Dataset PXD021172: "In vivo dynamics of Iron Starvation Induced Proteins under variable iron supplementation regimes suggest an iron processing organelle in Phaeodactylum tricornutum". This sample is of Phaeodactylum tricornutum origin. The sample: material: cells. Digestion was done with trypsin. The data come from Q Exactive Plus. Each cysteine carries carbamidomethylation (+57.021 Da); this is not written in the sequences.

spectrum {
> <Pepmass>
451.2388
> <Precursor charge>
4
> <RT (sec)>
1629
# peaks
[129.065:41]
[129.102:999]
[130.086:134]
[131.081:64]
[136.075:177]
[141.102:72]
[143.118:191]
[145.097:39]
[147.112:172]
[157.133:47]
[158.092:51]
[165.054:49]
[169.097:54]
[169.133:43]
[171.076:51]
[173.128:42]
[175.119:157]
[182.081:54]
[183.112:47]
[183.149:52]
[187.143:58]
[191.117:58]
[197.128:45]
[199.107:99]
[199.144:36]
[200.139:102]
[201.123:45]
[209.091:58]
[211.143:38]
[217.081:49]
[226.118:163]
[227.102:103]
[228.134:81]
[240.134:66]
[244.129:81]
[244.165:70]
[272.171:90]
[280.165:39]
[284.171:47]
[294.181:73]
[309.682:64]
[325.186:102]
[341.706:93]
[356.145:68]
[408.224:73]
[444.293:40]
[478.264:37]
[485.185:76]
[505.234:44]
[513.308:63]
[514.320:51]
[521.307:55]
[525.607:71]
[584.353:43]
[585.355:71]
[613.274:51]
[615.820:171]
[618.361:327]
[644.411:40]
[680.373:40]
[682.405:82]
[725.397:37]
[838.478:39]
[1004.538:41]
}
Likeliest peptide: GGLTDKPEEEKPLNFK
Match confidence: high, 99%
Alternatives: none
Formula: C80H128N20O27 | Precursor mass error: +0.2 ppm | Backbone bonds with an ion: 8 of 15 | Protein match: Frustulin 5 (Fru5_1, B7FXR2) | Location: 283-298 | Species: Phaeodactylum tricornutum | Neutral mass: 1800.926 Da
What each peak is:
  147.112 y_1
  294.181 y_2
  408.224 y_3
  521.307 y_4
  618.361 y_5
  309.682 y_5++
  1004.538 y_8
  615.820 y_10++
  525.607 y_13+++
  228.134 b_3
  129.102 y_1-H2O
  130.086 y_1-NH3
  200.139 a_3
  325.186 internal-PLN
  356.145 internal-PEE
  485.185 internal-PEEE